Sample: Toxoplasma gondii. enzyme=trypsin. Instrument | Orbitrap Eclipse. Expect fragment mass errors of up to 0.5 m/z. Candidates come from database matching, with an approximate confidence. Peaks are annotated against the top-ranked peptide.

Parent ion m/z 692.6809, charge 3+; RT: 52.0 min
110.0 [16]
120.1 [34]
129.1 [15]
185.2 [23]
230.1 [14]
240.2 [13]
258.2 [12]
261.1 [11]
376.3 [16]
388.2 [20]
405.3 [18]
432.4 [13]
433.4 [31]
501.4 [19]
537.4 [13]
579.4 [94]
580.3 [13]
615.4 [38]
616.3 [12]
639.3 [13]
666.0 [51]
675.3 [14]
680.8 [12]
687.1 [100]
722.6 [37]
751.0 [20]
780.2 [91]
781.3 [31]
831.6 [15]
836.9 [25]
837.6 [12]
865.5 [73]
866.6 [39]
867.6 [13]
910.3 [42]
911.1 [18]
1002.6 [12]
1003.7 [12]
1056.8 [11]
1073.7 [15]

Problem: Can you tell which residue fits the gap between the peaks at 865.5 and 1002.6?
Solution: A difference of 137.1 is observed; it matches histidine (H), residue mass 137.1.

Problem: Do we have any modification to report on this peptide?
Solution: None.

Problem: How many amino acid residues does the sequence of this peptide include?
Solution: Residue count: 18.

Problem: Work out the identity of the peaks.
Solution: 110.0 H immonium | 120.1 F immonium | 230.1 a2 | 240.2 b2-H2O | 258.2 b2 | 388.2 b3-NH3 | 405.3 b3 | 433.4 y7^2 | 537.4 y9^2 | 615.4 y11^2 | 639.3 y5 | 666.0 y12^2 | 687.1 precursor-H2O^3 | 722.6 y13^2 | 780.2 y14^2 | 836.9 y15^2 | 865.5 y7 | 866.6 y7 M+1 | 910.3 y16^2 | 1002.6 y8 | 1003.7 b9 | 1073.7 y9

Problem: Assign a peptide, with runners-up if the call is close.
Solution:
1. QEFLDLTGVAHPEQHAQR (0.99)

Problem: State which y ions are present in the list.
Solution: y5, y7, y8, y9, y11, y12, y13, y14, y15 and y16.

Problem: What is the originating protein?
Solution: Uncharacterized protein (TGME49_217510, S8G8Y2), residues 205 to 222.

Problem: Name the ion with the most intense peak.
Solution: m/z 687.1 is assigned as precursor-H2O^3, that is, the whole peptide after loss of water.